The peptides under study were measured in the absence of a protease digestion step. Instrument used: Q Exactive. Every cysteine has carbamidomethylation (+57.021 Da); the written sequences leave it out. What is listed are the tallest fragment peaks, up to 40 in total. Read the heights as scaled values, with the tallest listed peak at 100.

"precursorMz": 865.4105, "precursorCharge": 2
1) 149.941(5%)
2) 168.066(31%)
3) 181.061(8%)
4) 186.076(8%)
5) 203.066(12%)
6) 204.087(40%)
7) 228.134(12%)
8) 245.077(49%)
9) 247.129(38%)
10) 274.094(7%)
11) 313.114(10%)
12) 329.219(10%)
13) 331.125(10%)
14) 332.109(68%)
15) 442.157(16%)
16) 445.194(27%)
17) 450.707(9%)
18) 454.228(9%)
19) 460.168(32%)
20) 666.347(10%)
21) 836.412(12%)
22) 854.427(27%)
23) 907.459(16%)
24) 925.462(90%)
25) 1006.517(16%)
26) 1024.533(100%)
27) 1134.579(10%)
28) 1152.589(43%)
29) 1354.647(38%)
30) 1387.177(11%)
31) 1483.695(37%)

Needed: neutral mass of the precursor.
It comes to 1728.806 Da, via (m/z − 1.00728) × 2.

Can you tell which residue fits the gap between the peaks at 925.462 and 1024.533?
Peak-to-peak difference 99.071; matches valine (V), residue mass 99.068.

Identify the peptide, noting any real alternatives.
KTVYSSSTAVQSDEID 0.99

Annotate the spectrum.
y2	247.129
b3	329.219
b6	666.347
b8	854.427
b9	925.462
b10	1024.533
b11	1152.589
b13	1354.647
b14	1483.695
b8-H2O	836.412
b9-H2O	907.459
b9-H2O 2+	454.228
b10-H2O	1006.517
b11-H2O	1134.579
int(SD)	203.066
int(VQ)	228.134
int(DE)	245.077
int(QSD-H2O)	313.114
int(QSD)	331.125
int(SDE)	332.109
int(SDEI)	445.194
int(QSDE)	460.168

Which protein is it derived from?
Dual E2 ubiquitin-conjugating enzyme/E3 ubiquitin-protein ligase BIRC6 (Birc6, O88738, Mus musculus), residues 1523 to 1538.

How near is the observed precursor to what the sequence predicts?
The error is +0.6 ppm, given a calculated m/z of 865.4100.

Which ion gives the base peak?
The ion at m/z 1024.533 is b10, corresponding to the first 10 residues (KTVYSSSTAV), charge 1+.

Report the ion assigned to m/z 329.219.
What appears at m/z 329.219 is b3, namely the first 3 residues (KTV), charge 1+.